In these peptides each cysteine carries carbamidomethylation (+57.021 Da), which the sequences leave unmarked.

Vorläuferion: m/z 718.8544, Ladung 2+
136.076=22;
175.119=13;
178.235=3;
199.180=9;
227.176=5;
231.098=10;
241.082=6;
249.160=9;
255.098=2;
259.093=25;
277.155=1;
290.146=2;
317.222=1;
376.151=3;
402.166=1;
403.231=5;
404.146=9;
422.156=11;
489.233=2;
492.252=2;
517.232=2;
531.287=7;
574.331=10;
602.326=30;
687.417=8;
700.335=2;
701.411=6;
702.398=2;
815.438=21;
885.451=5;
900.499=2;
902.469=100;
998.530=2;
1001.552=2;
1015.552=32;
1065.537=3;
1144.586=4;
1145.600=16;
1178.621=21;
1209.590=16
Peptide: EEYISNVAQIDR - confident
Calculated monoisotopic mass: 1435.6943 Da
Intensity explained: 77%
Bonds covered: 9 of 11
Source protein: Large ribosomal subunit protein mL40 (LOC113504897, A0A7E5WSC2)
Protein positions: 130-141
Protein's organism: Trichoplusia ni
Residues whose order the peaks leave open: N6-V7
Peak identities: 136.076 -> immonium Y; 175.119 -> y1; 231.098 -> a2; 241.082 -> b2-H2O; 249.160 -> internal-YI-CO; 259.093 -> b2; 277.155 -> internal-YI; 290.146 -> y2; 403.231 -> y3; 404.146 -> b3-H2O; 422.156 -> b3; 517.232 -> b4-H2O; 531.287 -> y4; 602.326 -> y5; 815.438 -> y7; 885.451 -> y8-NH3; 902.469 -> y8; 998.530 -> y9-NH3; 1015.552 -> y9; 1178.621 -> y10

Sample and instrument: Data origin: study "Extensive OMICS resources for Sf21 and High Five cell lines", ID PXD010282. Organisms in this study: Spodoptera frugiperda and Trichoplusia ni. The proteins underwent trypsin digestion. Charge deconvolution was applied to those fragments whose charge was readable.